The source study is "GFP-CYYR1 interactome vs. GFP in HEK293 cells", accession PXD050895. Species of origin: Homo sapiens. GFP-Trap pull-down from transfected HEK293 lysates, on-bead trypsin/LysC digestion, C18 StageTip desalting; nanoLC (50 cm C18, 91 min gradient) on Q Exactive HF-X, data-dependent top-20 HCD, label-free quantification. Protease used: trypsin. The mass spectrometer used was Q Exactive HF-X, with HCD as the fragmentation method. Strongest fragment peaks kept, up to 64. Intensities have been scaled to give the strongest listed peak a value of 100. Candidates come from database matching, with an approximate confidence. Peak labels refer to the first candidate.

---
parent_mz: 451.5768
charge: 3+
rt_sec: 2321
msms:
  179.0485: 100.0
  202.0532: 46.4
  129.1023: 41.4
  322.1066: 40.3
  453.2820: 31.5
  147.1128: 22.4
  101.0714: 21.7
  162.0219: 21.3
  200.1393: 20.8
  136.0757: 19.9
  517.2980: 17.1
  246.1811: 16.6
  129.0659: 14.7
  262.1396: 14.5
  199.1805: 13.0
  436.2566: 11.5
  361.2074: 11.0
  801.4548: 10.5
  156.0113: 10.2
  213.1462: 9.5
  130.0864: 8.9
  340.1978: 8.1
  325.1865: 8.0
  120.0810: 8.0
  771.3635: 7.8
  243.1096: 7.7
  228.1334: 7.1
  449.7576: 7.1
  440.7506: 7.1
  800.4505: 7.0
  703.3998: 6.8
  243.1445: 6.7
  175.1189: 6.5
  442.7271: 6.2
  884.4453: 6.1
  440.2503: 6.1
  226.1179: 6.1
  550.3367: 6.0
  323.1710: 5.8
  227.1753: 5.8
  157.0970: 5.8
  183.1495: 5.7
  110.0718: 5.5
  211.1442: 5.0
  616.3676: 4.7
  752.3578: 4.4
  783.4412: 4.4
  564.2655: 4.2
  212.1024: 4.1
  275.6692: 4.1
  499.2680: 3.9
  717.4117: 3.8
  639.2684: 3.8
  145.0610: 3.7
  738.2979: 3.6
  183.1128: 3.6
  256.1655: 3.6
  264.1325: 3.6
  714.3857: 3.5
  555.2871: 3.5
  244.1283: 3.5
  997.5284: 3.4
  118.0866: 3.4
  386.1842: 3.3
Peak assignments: 129.1023 [y1-H2O]; 147.1128 [y1]; 101.0714 [a2]; 246.1811 [y2]; 129.0659 [b2]; 361.2074 [y3]; 130.0864 [y1-NH3]; 771.3635 [y7]; 243.1096 [b3]; 442.7271 [y8²⁺]; 884.4453 [y8]; 110.0718 [imm. H]; 499.2680 [y9²⁺]; 555.2871 [y5]; 997.5284 [y9]; 386.1842 [y7²⁺]
Possible identities:
- GANILLTDHGDVK	99%
Modified residues: none | Chemical formula: C58H97N17O20 | Theoretical neutral mass: 1351.7096 Da | Mass error: -0.7 ppm | Matched intensity: 25% | Backbone bonds with an ion: 9 of 12 | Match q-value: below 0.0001 | Protein: Mitogen-activated protein kinase kinase kinase kinase 5 (MAP4K5, Q9Y4K4) | Position in protein: 143-155 | Organism: Homo sapiens | Measured neutral mass: 1351.709 Da